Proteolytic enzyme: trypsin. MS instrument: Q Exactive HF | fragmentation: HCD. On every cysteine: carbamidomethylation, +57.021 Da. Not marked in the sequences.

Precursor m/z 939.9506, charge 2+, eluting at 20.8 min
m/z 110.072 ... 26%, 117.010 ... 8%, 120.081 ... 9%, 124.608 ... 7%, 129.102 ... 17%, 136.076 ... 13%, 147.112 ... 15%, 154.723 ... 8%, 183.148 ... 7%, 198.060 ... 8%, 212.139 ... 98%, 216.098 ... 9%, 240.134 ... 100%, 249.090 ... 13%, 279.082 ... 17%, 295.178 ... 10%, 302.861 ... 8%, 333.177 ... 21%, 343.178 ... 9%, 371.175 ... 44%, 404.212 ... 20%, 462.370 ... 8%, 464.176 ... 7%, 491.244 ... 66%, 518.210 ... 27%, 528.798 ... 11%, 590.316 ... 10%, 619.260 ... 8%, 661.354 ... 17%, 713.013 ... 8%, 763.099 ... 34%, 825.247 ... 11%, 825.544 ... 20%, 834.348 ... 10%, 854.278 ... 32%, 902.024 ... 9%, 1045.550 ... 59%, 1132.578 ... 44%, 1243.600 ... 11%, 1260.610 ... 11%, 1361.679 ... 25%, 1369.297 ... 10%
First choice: [+27.9949]-NIMMTQSPSSLAVSAGEK - 75%
Precursor neutral mass: 1877.887 Da
Explained peaks:
y(5): 491.24
y(11): 1045.55
y(12): 1132.58
b(4): 518.21
y(14): 1361.68
y(3): 333.18
y(4): 404.21
y(1)-H2O: 129.10
y(7): 661.35
y(1): 147.11
y(13)-NH3: 1243.60
b(7): 834.35
y(6): 590.32
int SAG: 216.10
b(5): 619.26